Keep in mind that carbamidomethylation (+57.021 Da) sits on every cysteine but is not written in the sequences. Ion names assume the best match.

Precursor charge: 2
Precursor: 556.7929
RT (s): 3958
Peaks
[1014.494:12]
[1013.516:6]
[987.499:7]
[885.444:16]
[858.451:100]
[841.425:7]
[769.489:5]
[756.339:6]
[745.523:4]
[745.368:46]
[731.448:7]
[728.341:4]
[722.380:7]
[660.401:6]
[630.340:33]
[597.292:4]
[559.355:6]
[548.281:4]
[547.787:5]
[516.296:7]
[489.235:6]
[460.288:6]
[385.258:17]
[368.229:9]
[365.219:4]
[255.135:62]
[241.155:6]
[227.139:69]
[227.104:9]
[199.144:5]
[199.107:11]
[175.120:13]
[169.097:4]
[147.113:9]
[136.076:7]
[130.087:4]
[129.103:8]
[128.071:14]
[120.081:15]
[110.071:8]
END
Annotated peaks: 175.12 -> y1, 385.26 -> y3, 516.30 -> y4, 630.34 -> y5, 745.37 -> y6, 858.45 -> y7, 987.50 -> y8, 255.14 -> b2, 597.29 -> b5, 728.34 -> b6, 368.23 -> y3-NH3, 841.43 -> y7-NH3, 227.14 -> a2, 547.79 -> parent-H2O++, 548.28 -> parent-NH3++
Match: [Delta:H(2)C(2)]-VELDNMPLR (favoured, 80%)
Observed mass: 1111.571 Da

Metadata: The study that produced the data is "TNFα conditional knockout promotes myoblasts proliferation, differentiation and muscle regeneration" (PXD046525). Organism(s): Mus musculus. Conditions of this sample: material: primary myoblasts; genotype: floxed control (Tnf flox); time: 2 days differentiation; extract: nuclear protein fraction. The peptides come from proteins digested with trypsin. Instrument: Orbitrap Exploris 480, HCD.